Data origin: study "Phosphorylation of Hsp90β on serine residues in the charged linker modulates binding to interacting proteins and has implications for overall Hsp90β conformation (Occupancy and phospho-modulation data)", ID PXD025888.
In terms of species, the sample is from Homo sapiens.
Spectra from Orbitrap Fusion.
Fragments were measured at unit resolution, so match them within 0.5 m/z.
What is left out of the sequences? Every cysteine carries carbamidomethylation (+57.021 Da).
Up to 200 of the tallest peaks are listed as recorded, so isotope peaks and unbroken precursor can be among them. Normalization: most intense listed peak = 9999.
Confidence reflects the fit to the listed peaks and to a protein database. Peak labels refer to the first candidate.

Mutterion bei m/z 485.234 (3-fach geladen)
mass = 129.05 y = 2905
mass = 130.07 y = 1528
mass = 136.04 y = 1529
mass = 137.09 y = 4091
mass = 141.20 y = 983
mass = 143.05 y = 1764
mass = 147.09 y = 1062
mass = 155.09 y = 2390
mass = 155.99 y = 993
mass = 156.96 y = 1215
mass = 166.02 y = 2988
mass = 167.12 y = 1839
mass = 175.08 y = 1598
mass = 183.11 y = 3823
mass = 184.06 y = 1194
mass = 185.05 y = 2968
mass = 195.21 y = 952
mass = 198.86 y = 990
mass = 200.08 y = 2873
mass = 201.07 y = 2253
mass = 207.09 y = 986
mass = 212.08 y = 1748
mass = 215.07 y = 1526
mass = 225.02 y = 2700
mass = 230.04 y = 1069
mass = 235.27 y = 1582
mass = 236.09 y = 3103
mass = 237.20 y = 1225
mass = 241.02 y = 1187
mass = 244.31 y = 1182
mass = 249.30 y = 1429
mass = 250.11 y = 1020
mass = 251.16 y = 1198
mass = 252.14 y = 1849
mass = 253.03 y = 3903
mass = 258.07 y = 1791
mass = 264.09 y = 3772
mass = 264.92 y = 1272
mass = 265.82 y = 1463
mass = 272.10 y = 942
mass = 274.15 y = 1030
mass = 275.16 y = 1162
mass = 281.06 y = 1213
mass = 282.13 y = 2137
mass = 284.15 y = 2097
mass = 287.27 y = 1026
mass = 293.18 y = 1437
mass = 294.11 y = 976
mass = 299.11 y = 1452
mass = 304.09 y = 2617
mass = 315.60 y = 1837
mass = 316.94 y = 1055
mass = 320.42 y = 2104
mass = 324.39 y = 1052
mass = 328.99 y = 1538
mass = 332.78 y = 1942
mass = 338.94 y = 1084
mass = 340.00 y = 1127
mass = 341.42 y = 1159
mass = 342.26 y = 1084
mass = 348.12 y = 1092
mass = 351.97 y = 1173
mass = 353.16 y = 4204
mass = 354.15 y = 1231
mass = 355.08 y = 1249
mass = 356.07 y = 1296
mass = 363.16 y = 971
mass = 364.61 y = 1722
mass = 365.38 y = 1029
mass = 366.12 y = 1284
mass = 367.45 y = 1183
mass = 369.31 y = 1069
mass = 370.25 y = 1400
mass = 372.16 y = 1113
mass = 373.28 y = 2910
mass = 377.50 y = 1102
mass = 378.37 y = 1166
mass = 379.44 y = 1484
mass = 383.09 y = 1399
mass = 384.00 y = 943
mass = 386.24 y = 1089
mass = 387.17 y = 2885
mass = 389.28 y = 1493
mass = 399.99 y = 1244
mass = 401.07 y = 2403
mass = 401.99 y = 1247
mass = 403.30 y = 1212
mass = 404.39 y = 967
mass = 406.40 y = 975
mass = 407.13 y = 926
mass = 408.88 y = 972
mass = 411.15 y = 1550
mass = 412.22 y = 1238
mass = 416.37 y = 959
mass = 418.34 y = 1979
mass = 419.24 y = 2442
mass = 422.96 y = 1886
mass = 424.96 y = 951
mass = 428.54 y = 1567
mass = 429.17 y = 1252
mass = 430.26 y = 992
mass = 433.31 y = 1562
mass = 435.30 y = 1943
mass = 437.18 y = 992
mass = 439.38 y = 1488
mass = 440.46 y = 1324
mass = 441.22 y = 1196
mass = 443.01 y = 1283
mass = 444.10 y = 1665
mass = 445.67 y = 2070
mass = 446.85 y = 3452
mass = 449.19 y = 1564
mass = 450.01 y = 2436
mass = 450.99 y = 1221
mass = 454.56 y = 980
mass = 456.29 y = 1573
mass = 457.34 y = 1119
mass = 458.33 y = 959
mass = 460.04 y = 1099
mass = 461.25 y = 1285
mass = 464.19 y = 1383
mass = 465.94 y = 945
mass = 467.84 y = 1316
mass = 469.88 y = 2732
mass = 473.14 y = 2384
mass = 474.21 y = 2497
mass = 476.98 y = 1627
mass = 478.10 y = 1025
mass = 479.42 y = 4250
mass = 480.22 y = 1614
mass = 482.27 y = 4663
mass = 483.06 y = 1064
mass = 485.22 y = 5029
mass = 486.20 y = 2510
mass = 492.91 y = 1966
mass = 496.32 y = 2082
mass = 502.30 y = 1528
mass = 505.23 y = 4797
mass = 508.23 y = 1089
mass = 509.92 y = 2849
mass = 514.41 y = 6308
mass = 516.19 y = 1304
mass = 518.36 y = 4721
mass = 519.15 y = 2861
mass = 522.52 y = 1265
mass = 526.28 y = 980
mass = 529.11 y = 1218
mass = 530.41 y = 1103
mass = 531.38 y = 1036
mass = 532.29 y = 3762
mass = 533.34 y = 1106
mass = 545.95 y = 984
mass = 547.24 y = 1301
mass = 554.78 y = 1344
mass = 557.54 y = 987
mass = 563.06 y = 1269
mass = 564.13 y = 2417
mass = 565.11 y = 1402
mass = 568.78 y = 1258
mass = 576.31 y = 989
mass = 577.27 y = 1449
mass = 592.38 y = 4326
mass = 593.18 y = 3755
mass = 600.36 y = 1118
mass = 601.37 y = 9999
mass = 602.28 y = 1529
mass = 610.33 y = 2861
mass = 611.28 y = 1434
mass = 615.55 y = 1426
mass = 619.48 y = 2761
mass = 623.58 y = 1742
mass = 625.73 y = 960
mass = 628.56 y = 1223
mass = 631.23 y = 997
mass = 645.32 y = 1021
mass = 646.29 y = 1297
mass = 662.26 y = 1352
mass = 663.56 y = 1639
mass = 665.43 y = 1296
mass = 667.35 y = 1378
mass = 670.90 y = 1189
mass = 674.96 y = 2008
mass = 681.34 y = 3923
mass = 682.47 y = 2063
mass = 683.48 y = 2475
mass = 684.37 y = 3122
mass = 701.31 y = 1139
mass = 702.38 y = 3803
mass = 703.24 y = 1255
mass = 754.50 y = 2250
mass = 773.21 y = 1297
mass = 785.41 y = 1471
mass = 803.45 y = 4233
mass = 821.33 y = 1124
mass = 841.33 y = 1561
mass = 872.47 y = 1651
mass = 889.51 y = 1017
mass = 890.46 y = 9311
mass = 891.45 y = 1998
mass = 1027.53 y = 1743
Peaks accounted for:
185.05,y(1)+
282.13,y(2)+
353.16,y(3)+
482.27,y(4)+
610.33,y(5)+
681.34,y(6)+
841.33,y(7)+
518.36,y(9)++
601.37,y(10)++
446.85,y(11)+++
253.03,b(2)+
419.24,b(3)+
516.19,b(4)+
264.09,y(2)-H2O+
225.02,a(2)+
479.42,precursor-H2O+++
354.15,y(3)+ isotope
611.28,y(5)+ isotope
682.47,y(6)+ isotope
Possible identities:
1) DHR[+10.0083]PPCAQEAPR[+10.0083] | very high, 99%
Modifications: a heavy SILAC label on R3 and a heavy SILAC label on R12
Theoretical neutral mass: 1452.6795 Da
Backbone bonds with an ion: 11 of 11
Taxon: Homo sapiens